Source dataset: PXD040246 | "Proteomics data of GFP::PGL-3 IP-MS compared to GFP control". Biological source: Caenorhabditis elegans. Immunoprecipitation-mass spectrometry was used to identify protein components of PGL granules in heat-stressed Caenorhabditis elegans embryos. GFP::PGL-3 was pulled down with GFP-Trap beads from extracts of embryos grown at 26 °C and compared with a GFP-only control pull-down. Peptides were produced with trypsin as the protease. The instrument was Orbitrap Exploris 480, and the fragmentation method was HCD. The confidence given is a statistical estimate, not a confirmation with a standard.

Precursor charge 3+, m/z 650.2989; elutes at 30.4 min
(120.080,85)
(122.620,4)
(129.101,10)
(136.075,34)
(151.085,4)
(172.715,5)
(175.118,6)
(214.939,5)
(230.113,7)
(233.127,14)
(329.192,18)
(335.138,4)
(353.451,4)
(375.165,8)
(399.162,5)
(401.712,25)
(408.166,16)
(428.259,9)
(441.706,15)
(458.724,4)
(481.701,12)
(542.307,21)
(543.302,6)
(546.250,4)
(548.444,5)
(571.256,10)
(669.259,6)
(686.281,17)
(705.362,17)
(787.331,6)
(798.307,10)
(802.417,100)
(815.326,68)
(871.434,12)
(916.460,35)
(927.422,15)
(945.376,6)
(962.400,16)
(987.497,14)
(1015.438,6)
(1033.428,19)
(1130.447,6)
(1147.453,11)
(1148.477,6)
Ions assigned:
120.080: imm F
136.075: imm Y
175.118: y1
329.192: y3
375.165: int(NPY)
399.162: b7-H2O^2
401.712: y7^2
408.166: b7^2
428.259: y4
481.701: b8^2
542.307: y5
571.256: b5
669.259: b6-NH3
686.281: b6
705.362: y6
787.331: a7
802.417: y7
815.326: b7
916.460: y8
962.400: b8
987.497: y9
1033.428: b9
1130.447: b10-NH3
Peptide: QRGNDDEFANPYNVGPR [firm]
PTMs: none
Formula: C82H121N27O29
Theoretical neutral mass: 1947.8824 Da
Matched intensity: 78%
Bonds covered: 11 of 16
From protein: Transcription termination factor 2 (CELE_T23H2.3, P91494)
Residues: 707-723
Observed mass: 1947.875 Da
Order not shown by the fragments: Q1-D5, G15-P16